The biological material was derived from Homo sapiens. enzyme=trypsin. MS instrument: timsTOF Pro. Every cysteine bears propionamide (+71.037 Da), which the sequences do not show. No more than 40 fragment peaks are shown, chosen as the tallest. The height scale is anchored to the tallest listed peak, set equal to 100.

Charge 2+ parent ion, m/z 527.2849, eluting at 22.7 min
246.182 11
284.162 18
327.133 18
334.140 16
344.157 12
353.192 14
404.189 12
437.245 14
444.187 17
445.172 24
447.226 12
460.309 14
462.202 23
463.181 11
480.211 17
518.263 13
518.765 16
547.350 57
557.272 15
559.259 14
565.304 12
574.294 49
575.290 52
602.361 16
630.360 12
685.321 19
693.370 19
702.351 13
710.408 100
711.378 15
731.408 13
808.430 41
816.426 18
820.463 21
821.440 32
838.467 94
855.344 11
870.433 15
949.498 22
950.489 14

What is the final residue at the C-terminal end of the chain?
Residue: lysine (K).

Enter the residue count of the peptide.
The peptide is 9 residues long.

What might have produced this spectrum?
1) SQQYSTIVK - 0.99

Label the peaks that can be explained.
710.408 (y6) | 838.467 (y7) | 547.350 (y5) | 821.440 (y7-NH3) | 949.498 (y8-NH3) | 820.463 (y7-H2O) | 327.133 (b3-NH3) | 480.211 (QYST internal) | 518.765 (prec-NH3^2) | 460.309 (y4) | 344.157 (b3) | 246.182 (y2)

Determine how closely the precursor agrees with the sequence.
From the calculated m/z, 527.2824, an error of +4.8 ppm follows.

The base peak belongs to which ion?
The identity of the m/z 710.408 peak is y6: the last 6 residues (YSTIVK), charge 1+.

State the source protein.
Microtubule-actin cross-linking factor 1, isoforms 1/2/3/4/5 (MACF1, Q9UPN3), residues 1340 to 1348.

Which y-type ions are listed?
y2, y4, y5, y6 and y7.